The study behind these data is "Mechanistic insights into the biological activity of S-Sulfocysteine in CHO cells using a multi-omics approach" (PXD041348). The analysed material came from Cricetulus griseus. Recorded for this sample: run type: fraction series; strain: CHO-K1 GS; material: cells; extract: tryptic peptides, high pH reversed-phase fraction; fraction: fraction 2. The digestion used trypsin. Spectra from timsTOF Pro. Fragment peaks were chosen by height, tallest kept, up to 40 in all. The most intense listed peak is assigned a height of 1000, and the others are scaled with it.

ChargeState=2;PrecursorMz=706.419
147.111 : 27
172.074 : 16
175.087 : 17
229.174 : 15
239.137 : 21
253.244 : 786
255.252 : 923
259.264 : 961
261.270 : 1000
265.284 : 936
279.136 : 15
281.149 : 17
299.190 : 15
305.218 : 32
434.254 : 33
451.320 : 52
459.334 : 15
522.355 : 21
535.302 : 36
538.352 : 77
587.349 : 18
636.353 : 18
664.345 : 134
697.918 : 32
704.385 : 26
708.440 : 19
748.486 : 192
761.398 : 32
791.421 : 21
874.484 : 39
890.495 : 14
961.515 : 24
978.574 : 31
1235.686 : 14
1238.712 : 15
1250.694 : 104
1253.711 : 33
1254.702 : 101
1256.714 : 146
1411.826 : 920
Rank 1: [TMTpro]-ETEPISK[TMTpro]
Confidence: 90%
Competing matches: none in contention
Mods: a TMTpro tag on the N-terminus and a TMTpro tag on K7 | Calculated mass: 1410.8215 Da | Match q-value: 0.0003 | Protein's organism: Cricetulus griseus | Residues whose order the peaks leave open: none
Fragment annotation:
b1 434.25
y1 451.32
b2 535.30
y2 538.35
a3 636.35
b3 664.35
y4 748.49
b4 761.40
b5 874.48
b6 961.52
y6 978.57
prec 1411.83